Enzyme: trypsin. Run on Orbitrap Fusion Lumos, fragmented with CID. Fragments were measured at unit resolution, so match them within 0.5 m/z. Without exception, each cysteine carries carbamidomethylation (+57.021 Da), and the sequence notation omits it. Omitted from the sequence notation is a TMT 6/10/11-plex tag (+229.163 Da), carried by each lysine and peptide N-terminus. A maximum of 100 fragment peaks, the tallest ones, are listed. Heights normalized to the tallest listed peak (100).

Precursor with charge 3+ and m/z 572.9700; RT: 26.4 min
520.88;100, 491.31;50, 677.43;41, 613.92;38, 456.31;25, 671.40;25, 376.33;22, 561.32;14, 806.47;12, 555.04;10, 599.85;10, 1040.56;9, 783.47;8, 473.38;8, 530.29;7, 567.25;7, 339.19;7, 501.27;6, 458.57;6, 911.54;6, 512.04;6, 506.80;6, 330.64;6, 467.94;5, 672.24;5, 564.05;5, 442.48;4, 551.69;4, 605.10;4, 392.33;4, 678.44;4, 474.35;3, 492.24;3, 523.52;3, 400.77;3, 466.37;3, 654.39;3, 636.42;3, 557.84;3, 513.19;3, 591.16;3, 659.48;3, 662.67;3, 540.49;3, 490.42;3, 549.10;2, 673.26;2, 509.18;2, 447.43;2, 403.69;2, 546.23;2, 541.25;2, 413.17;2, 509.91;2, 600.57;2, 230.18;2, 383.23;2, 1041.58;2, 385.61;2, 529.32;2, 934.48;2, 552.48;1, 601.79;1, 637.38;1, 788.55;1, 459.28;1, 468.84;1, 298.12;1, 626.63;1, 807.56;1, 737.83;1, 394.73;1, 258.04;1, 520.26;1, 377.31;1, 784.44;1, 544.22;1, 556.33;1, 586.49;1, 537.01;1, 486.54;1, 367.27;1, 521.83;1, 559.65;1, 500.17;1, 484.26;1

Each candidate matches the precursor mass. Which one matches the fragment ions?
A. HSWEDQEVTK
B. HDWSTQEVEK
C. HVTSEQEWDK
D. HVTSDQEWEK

Best fit: C

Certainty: 0.99
Ions assigned:
376.33: y1+
377.31: y1+ isotope
392.33: b5++
456.31: b6++
466.37: b2+
467.94: y5++
473.38: y2-H2O+
491.31: y2+
492.24: y2+ isotope
520.88: b7++
613.92: b8++
636.42: b4-H2O+
637.38: b4-H2O+ isotope
654.39: b4+
659.48: y3-H2O+
671.40: b9++
677.43: y3+
678.44: y3+ isotope
783.47: b5+
784.44: b5+ isotope
806.47: y4+
807.56: y4+ isotope
911.54: b6+
1040.56: b7+
1041.58: b7+ isotope